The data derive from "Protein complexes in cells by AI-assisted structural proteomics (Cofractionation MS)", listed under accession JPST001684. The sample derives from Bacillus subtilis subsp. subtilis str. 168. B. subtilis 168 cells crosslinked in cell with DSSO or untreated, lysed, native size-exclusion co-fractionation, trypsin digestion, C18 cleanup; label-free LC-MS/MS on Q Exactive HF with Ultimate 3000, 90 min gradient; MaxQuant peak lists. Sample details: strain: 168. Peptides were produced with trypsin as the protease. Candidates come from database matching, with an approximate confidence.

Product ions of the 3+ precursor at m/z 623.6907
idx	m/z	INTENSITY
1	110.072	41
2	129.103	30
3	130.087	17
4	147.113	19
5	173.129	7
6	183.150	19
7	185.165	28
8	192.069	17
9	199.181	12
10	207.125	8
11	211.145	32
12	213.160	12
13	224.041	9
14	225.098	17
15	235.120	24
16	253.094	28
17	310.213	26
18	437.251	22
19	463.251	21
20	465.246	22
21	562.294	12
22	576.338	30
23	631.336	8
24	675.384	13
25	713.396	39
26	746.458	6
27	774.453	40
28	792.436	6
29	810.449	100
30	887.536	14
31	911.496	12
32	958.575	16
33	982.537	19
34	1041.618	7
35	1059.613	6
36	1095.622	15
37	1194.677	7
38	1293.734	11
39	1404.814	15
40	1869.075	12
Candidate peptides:
- LVDHPLVIATPHLGASTK | 99%
Formula: C85H141N23O24
Precursor mass error: -0.9 ppm
Explained intensity: 93%
Bond coverage: 12 of 17
Source protein: D-3-phosphoglycerate dehydrogenase (serA, P35136)
Taxon: Bacillus subtilis
Fragment ions:
ion	m/z
y1 +K	147.113
y5	463.251
y6 +L	576.338
y7 +H	713.396
y8 +P	810.449
y9 +T	911.496
y10 +A	982.537
y11 +I	1095.622
y12 +V	1194.677
y14 +PL	1404.814
b2 +LV	213.160
b4 +DH	465.246
b5 +P	562.294
b6 +L	675.384
b7 +V	774.453
b8 +I	887.536
b9 +A	958.575
b10 +T	1059.613
b12 +PH	1293.734
y1-H2O	129.103
y1-NH3	130.087
y8-H2O	792.436
b10-H2O	1041.618
a2	185.165
a4	437.251
a7	746.458
precursor	1869.075
internal-PL-CO	183.150
internal-HP-CO	207.125
internal-PL	211.145
internal-DH-CO	225.098
internal-HP	235.120
internal-DH	253.094
internal-PLV	310.213
Imm-H	110.072